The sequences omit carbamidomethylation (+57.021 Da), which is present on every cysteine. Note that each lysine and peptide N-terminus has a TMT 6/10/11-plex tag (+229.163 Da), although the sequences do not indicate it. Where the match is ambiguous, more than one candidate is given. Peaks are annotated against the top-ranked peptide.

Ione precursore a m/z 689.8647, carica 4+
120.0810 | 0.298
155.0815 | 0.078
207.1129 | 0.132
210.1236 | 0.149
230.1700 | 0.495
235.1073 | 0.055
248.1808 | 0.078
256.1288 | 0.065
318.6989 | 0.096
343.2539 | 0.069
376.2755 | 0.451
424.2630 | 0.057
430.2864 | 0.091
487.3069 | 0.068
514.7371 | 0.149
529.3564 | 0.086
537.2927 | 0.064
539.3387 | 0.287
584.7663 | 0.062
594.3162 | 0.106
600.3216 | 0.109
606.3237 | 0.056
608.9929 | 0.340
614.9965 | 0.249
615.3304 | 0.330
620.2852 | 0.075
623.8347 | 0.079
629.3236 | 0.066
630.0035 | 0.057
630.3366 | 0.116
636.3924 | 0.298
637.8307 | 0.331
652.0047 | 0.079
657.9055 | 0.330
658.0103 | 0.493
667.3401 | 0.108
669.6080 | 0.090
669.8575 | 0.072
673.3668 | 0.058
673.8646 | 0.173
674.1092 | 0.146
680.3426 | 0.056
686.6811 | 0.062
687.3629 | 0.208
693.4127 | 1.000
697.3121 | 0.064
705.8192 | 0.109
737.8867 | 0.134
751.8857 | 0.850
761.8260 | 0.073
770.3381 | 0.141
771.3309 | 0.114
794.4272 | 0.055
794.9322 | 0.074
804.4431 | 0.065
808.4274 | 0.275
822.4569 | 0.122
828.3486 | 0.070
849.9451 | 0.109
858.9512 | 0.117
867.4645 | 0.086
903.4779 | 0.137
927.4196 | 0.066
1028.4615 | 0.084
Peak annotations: 155.0815 [int(GP)], 230.1700 [whole tag], 318.6989 [y3^2+], 343.2539 [b1], 376.2755 [y1], 430.2864 [b2], 529.3564 [b3], 537.2927 [b8^2+], 539.3387 [y2], 594.3162 [b9^2+], 636.3924 [y3], 637.8307 [b10^2+], 673.8646 [p-64^4+], 674.1092 [p-64^4+ isotope], 687.3629 [b11^2+], 693.4127 [y4], 751.8857 [b12^2+], 804.4431 [y5-18], 808.4274 [b13^2+], 822.4569 [y5], 849.9451 [b14-18^2+], 858.9512 [b14^2+]
Candidate peptides:
1) LSVSGRDENSVELTM(+15.99)AEGPYK [very likely, 90%]
Modifications: oxidation on M15; Molecular formula: C112[13C]8H196N28[15N]2O41S; Monoisotopic mass: 2755.4104 Da; Precursor error: +7.0 ppm; Share of listed intensity explained: 52%; Cleavages seen: 15 of 20; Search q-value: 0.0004; From protein: Neutral alpha-glucosidase AB (GANAB, Q14697); Species: Homo sapiens; Precursor neutral mass: 2755.430 Da

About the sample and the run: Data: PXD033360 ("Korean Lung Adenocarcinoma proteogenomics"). Organism of origin: Homo sapiens. Experimental condition: material: lung tissue; clinical group: never-smoker lung adenocarcinoma without EGFR or ALK alteration; extract: tryptic peptides, high-pH reversed-phase fraction, global proteome; fraction: 16. The protease used was trypsin. The instrument was Q Exactive, and the fragmentation method was HCD.